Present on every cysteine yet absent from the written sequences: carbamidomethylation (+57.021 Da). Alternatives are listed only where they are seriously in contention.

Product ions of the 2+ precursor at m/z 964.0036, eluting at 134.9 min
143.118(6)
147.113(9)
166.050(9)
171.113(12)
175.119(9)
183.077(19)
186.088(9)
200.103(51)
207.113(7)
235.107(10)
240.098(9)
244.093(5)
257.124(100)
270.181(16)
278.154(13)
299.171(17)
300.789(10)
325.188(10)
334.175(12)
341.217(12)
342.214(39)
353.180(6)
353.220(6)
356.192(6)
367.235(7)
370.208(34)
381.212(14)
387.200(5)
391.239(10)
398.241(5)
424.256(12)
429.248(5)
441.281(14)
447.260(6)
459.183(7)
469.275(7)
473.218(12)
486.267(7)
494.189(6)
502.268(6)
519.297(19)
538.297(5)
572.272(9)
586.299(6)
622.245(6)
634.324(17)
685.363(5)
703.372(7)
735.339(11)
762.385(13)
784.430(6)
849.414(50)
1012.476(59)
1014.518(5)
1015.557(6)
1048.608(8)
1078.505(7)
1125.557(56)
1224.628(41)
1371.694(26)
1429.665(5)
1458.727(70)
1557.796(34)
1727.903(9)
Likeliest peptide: AQGLVSFVIYSQDQIMK
Estimated probability: 0.99
Other candidates: -
Modifications: none; Elemental formula: C87H139N21O26S; Calculated monoisotopic mass: 1925.9921 Da; Bonds covered: 15 of 16; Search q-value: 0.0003; Protein match: Glycine N-acyltransferase (Glyat, Q5PQT3); Species: Rattus norvegicus; Precursor neutral mass: 1925.993 Da; Residues whose order the peaks leave open: A1-Q2
Annotation:
147.11  y1
278.15  y2
391.24  y3
519.30  y4
634.32  y5
762.39  y6
849.41  y7
1012.48  y8
1125.56  y9
1224.63  y10
1371.69  y11
1458.73  y12
1557.80  y13
1727.90  y15
200.10  b2
257.12  b3
370.21  b4
469.28  b5
703.37  b7
502.27  y4-17
183.08  b2-17
240.10  b3-17
353.18  b4-17
538.30  b6-18
685.36  b7-18
784.43  b8-18
342.21  a4
441.28  a5
143.12  int. GL-28
171.11  int. GL
186.09  int. QG
207.11  int. SF-28
235.11  int. SF
244.09  int. QD
270.18  int. GLV
299.17  int. QGL
334.18  int. VSF
398.24  int. QGLV
447.26  int. LVSF
459.18  int. SQDQ
494.19  int. YSQD

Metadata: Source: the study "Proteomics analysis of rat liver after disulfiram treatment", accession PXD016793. Sample source (organism): Rattus norvegicus. The sample: strain: Sprague-Dawley; material: liver; treatment: none (standard diet alone); dose: 0 mg/kg body weight; medium: standard diet; time: 12 weeks. Digest: trypsin. Instrument: Q Exactive, HCD.